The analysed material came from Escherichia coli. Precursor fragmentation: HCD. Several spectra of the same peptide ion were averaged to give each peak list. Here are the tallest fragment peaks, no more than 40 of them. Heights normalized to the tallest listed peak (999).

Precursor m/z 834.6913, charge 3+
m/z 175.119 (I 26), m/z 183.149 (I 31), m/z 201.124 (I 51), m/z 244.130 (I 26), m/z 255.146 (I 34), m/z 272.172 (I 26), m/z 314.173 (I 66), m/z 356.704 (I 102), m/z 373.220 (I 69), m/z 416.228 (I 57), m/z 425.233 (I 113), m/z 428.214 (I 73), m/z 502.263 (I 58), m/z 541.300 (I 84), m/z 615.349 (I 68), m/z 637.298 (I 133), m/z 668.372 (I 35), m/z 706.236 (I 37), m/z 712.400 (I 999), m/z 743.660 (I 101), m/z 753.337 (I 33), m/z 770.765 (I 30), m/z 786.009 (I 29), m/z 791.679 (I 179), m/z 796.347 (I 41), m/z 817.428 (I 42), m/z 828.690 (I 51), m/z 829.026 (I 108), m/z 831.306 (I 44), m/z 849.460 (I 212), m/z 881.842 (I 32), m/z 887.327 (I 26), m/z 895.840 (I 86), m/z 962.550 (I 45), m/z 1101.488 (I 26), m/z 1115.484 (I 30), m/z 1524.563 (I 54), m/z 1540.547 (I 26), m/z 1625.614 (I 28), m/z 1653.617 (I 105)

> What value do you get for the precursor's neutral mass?
Mass (neutral) 2501.052 Da, computed as (m/z − 1.00728) × 3.

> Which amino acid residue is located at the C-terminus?
Residue: arginine (R).

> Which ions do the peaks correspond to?
  175.119 y1
  272.172 y2
  373.220 y3
  502.263 y4
  615.349 y5
  712.400 y6
  356.704 y6^2
  849.460 y7
  425.233 y7^2
  962.550 y8
  1101.488 y15^2
  796.347 y17^3
  770.765 b10^2
  1653.617 b11
  895.840 b12^2
  255.146 y2-NH3
  416.228 y7-H2O^2
  887.327 b12-NH3^2
  1625.614 a11
  828.690 parent-H2O^3
  829.026 parent-NH3^3

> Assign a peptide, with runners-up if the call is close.
DGQDC(gsh)ERWNMLHPLETPR - very high, 99%